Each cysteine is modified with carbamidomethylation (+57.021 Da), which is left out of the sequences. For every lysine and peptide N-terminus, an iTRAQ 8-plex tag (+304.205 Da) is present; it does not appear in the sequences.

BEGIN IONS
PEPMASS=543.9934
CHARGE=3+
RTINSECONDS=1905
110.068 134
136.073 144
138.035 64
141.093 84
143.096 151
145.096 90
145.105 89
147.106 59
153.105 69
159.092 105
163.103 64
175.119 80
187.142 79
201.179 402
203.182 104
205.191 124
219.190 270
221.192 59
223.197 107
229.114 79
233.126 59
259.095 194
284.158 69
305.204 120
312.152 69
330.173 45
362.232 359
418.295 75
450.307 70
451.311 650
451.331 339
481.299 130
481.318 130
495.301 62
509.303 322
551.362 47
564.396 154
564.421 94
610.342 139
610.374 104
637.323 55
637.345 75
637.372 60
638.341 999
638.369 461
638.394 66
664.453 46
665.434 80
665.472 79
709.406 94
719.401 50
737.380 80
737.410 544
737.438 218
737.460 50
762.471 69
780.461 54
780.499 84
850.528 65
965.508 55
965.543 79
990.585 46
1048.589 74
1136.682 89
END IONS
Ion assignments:
* 451.311 = y1+ +K
* 564.396 = y2+ +I
* 665.434 = y3+ +T
* 780.461 = y4+ +D
* 362.232 = b1+ +G
* 509.303 = b2+ +F
* 638.341 = b3+ +E
* 737.410 = b4+ +V
* 965.508 = b6+ +ID
* 762.471 = y4-H2O+
* 719.401 = b4-H2O+
* 481.299 = a2+
* 610.342 = a3+
Call: GFEVIDTIK - 0.99
Molecular formula: C61[13C]14H124N16[15N]2O21 | Calculated mass: 1628.9599 Da | Share of listed intensity explained: 39% | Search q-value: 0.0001

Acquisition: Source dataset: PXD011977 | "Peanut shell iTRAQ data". Sample from Arachis hypogaea. The sample: run type: fraction series; material: shell; extract: high-pH reversed-phase peptide fraction; itraq channels: mixed treatment conditions. The enzyme used for digestion was trypsin. The instrument in this experiment was TripleTOF 5600.